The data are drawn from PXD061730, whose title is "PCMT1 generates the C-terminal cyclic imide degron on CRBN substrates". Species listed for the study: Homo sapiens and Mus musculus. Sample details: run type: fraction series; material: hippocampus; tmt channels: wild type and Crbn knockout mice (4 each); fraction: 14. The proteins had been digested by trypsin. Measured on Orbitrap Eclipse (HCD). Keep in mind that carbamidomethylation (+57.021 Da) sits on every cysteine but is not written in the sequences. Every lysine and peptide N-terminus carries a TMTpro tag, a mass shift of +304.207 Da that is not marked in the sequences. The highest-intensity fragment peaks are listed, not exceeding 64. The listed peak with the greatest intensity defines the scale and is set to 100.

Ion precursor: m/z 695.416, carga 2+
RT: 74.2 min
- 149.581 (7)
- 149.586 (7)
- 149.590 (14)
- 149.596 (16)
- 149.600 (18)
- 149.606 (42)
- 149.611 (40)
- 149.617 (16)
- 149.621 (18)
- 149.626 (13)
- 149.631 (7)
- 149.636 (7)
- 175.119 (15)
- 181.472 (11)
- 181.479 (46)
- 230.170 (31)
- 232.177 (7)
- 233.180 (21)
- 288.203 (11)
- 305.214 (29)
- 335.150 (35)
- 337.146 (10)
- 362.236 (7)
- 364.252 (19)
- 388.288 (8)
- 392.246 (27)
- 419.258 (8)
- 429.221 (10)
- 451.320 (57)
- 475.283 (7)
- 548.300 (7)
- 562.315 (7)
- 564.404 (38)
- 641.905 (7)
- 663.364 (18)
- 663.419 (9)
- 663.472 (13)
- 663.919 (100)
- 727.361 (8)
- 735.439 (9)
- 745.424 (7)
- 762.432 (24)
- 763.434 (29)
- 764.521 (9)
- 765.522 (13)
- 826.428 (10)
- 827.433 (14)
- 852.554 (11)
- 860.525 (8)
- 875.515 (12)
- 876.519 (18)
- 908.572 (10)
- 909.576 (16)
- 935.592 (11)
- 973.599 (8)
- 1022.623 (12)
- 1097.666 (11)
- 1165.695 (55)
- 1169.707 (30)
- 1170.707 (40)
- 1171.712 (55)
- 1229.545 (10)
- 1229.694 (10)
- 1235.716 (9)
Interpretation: SM(ox)STVLK
ID confidence: uncertain
Could also be: SM(ox)STVIK, uncertain
These differ only by I and L, which have the same mass.
Labelled peaks (top candidate):
- 149.581 (7) "unassigned"
- 149.586 (7) "unassigned"
- 149.590 (14) "unassigned"
- 149.596 (16) "unassigned"
- 149.600 (18) "unassigned"
- 149.606 (42) "unassigned"
- 149.611 (40) "unassigned"
- 149.617 (16) "unassigned"
- 149.621 (18) "unassigned"
- 149.626 (13) "unassigned"
- 149.631 (7) "unassigned"
- 149.636 (7) "unassigned"
- 175.119 (15) "unassigned"
- 181.472 (11) "unassigned"
- 181.479 (46) "unassigned"
- 230.170 (31) "unassigned"
- 232.177 (7) "unassigned"
- 233.180 (21) "unassigned"
- 288.203 (11) "unassigned"
- 305.214 (29) "tag ion"
- 335.150 (35) "unassigned"
- 337.146 (10) "unassigned"
- 362.236 (7) "unassigned"
- 364.252 (19) "a1"
- 388.288 (8) "unassigned"
- 392.246 (27) "b1"
- 419.258 (8) "unassigned"
- 429.221 (10) "unassigned"
- 451.320 (57) "y1"
- 475.283 (7) "b2-CH4SO"
- 548.300 (7) "unassigned"
- 562.315 (7) "b3-CH4SO"
- 564.404 (38) "y2"
- 641.905 (7) "unassigned"
- 663.364 (18) "b4-CH4SO"
- 663.419 (9) "parent-CH4SO++"
- 663.472 (13) "y3"
- 663.919 (100) "unassigned"
- 727.361 (8) "b4"
- 735.439 (9) "unassigned"
- 745.424 (7) "unassigned"
- 762.432 (24) "b5-CH4SO"
- 763.434 (29) "unassigned"
- 764.521 (9) "y4"
- 765.522 (13) "unassigned"
- 826.428 (10) "b5"
- 827.433 (14) "unassigned"
- 852.554 (11) "unassigned"
- 860.525 (8) "unassigned"
- 875.515 (12) "b6-CH4SO"
- 876.519 (18) "unassigned"
- 908.572 (10) "unassigned"
- 909.576 (16) "unassigned"
- 935.592 (11) "unassigned"
- 973.599 (8) "unassigned"
- 1022.623 (12) "unassigned"
- 1097.666 (11) "unassigned"
- 1165.695 (55) "unassigned"
- 1169.707 (30) "unassigned"
- 1170.707 (40) "unassigned"
- 1171.712 (55) "unassigned"
- 1229.545 (10) "unassigned"
- 1229.694 (10) "unassigned"
- 1235.716 (9) "unassigned"